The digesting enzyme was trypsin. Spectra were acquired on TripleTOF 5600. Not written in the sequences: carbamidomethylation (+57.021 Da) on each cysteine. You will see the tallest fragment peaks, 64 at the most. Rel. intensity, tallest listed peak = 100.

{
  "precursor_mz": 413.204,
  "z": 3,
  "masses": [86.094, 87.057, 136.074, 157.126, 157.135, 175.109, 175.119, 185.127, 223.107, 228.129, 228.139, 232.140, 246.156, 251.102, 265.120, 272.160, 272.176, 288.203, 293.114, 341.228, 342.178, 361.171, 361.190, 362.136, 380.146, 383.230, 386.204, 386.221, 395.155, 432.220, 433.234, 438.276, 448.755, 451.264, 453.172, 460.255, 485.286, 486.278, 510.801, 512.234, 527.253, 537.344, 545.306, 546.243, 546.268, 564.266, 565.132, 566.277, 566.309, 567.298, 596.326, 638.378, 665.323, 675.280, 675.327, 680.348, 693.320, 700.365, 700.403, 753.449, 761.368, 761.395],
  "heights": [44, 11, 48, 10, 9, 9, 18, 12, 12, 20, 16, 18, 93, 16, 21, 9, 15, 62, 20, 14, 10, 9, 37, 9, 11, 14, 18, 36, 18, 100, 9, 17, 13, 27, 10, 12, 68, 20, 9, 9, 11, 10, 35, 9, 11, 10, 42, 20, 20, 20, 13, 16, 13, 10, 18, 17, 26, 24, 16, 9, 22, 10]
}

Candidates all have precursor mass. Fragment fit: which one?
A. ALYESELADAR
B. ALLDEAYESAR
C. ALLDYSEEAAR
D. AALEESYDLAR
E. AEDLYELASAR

Final answer: A, ALYESELADAR.

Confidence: confident
Peak assignments: immonium L/I at 86.09; immonium Y at 136.07; a2 at 157.14; y1 at 175.12; b2 at 185.13; y2 at 246.16; y3 at 361.19; int(YES-H2O) at 362.14; int(YES) at 380.15; y4 at 432.22; y9++ at 527.25; y5 at 545.31; b5 at 564.27; b6 at 693.32; y7 at 761.37